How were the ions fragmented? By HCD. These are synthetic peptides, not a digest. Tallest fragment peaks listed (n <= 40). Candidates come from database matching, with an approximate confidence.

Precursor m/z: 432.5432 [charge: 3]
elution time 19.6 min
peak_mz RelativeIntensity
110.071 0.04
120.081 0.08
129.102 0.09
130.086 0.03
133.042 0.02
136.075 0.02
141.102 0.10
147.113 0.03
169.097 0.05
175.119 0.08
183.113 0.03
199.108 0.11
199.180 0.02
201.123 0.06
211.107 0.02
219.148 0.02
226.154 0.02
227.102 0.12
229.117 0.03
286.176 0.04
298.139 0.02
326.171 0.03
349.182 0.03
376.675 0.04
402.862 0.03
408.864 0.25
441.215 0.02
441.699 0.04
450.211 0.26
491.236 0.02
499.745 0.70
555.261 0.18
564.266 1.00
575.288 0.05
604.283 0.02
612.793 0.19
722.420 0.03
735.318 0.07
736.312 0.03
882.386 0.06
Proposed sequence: APEVFC[Carbamidomethyl]SRSSR (99%)
Modifications: carbamidomethylation on C6; Formula: C53H86N18O18S; Matched intensity: 89%; Bond coverage: 7 of 10; Observed mass: 1294.608 Da; Residues whose order the peaks leave open: C6-R8
Peak identities: 564.266 = y9++, 499.745 = y8++, 450.211 = y7++, 408.864 = y10+++, 612.793 = y10++, 555.261 = y9-H2O++, 227.102 = int(PE), 199.108 = int(PE-CO), 141.102 = a2+, 120.081 = Imm-F, 175.119 = y1+, 735.318 = y6-NH3+, 201.123 = int(EV-CO), 882.386 = y7-NH3+, 169.097 = b2+, 575.288 = y5-NH3+, 376.675 = y6++, 441.699 = y7-NH3++, 229.117 = int(EV), 349.182 = y3+, 326.171 = int(PEV), 298.139 = b3+, 491.236 = y8-NH3++, 133.042 = Imm-C(cam), 604.283 = y10-NH3++, 211.107 = int(EV-H2O)